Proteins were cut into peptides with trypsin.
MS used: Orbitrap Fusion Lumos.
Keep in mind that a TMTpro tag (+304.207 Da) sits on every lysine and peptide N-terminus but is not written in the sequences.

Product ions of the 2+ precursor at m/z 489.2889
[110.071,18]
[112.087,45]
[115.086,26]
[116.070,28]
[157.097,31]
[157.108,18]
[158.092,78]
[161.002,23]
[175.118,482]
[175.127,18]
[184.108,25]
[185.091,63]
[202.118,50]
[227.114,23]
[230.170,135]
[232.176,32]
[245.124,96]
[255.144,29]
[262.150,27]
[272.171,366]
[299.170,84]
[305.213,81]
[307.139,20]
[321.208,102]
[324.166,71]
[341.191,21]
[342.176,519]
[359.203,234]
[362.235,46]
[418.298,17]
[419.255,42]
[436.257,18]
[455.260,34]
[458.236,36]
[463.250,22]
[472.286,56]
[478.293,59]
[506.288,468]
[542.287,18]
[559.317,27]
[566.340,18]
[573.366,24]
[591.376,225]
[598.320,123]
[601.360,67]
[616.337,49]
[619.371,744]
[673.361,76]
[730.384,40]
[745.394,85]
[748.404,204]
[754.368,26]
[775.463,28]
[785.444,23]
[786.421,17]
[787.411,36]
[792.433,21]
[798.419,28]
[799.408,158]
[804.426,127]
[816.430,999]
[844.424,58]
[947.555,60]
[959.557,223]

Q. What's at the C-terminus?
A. Arginine, i.e. R.

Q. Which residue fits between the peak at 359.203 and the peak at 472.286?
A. The spacing comes out at 113.083. That corresponds to leucine or isoleucine (L/I), residue mass 113.084.

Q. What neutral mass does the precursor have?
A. 976.563 Da, obtained as 2 × (m/z − 1.00728).

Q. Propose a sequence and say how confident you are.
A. GGSLPSR
P(correct): 99%

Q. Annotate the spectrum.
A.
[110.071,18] ?
[112.087,45] Imm-R-NH3
[115.086,26] ?
[116.070,28] ?
[157.097,31] PS-CO internal
[157.108,18] y1-H2O
[158.092,78] y1-NH3
[161.002,23] ?
[175.118,482] y1
[175.127,18] ?
[184.108,25] ?
[185.091,63] PS internal
[202.118,50] ?
[227.114,23] ?
[230.170,135] ?
[232.176,32] ?
[245.124,96] y2-NH3
[255.144,29] ?
[262.150,27] y2
[272.171,366] ?
[299.170,84] ?
[305.213,81] tag ion
[307.139,20] ?
[321.208,102] ?
[324.166,71] ?
[341.191,21] y3-H2O
[342.176,519] y3-NH3
[359.203,234] y3
[362.235,46] b1
[418.298,17] ?
[419.255,42] b2
[436.257,18] ?
[455.260,34] y4-NH3
[458.236,36] ?
[463.250,22] ?
[472.286,56] y4
[478.293,59] a3
[506.288,468] b3
[542.287,18] y5-NH3
[559.317,27] y5
[566.340,18] ?
[573.366,24] ?
[591.376,225] a4
[598.320,123] ?
[601.360,67] b4-H2O
[616.337,49] y6
[619.371,744] b4
[673.361,76] ?
[730.384,40] ?
[745.394,85] ?
[748.404,204] ?
[754.368,26] ?
[775.463,28] ?
[785.444,23] b6-H2O
[786.421,17] ?
[787.411,36] ?
[792.433,21] ?
[798.419,28] ?
[799.408,158] ?
[804.426,127] ?
[816.430,999] ?
[844.424,58] ?
[947.555,60] ?
[959.557,223] ?

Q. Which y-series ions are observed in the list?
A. y1, y2, y3, y4, y5 and y6.